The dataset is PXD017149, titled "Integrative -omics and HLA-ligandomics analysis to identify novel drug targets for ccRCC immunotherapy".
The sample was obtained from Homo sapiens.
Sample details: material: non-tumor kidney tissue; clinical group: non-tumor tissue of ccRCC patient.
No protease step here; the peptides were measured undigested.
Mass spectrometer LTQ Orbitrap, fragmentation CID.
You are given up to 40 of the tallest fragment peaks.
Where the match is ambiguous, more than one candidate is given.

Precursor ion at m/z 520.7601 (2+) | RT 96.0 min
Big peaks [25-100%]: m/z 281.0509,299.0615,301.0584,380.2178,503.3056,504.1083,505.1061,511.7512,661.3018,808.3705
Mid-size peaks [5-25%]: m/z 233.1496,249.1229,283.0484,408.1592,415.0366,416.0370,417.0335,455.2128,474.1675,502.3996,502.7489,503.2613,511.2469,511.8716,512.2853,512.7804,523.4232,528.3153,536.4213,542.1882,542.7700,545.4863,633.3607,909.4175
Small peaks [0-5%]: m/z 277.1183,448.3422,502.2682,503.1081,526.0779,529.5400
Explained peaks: 233.1496 is y2, 380.2178 is y3, 633.3607 is y6, 277.1183 is b2, 408.1592 is b3, 661.3018 is b6, 808.3705 is b7, 909.4175 is b8, 249.1229 is a2, 511.7512 is precursor-H2O²⁺
Best candidate: FEMGPVFTL [high, 99%]
Share of listed intensity explained: 31%; Source protein: Cytochrome c oxidase subunit 2 (MT-CO2, P00403); Species: Homo sapiens; Measured neutral mass: 1039.506 Da